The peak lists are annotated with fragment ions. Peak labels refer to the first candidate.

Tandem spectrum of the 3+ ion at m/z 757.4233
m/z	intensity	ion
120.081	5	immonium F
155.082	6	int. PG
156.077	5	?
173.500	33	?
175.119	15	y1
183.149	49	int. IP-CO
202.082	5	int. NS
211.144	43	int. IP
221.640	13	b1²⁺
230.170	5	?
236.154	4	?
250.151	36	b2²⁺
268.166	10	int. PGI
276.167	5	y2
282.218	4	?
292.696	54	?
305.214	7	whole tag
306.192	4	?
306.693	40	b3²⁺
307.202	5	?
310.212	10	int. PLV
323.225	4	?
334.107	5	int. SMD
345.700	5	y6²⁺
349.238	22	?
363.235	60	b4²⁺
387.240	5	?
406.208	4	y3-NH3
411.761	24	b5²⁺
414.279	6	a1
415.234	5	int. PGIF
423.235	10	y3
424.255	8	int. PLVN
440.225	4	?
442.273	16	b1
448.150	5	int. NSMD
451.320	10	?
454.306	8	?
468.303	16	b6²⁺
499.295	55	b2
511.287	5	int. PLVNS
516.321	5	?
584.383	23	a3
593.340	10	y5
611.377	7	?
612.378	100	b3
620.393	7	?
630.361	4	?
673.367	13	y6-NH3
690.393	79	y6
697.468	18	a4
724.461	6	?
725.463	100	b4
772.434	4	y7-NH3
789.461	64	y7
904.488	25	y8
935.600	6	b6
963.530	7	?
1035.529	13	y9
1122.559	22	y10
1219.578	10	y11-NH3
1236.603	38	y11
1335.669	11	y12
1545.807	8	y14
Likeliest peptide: (+304.21)-HGLIPLVNSMDVPGIFTR [firm, 99%]
PTMs: a TMTpro tag on the N-terminus
Precursor mass error: -4.3 ppm
Matched intensity: 83%
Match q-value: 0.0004
From protein: Glutamyl-tRNA(Gln) amidotransferase subunit A, mitochondrial (Qrsl1, Q5FWT5)
Measured neutral mass: 2269.248 Da
Order taken from the database: G14-I15

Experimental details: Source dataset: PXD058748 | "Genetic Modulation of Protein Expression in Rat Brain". The specimen is from Rattus norvegicus. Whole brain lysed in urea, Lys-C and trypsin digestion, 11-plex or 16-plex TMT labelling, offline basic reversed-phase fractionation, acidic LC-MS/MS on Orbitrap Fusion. Conditions of this sample: material: whole brain. The proteins had been digested by trypsin. Spectra were acquired by HCD fragmentation; the instrument was Orbitrap Fusion.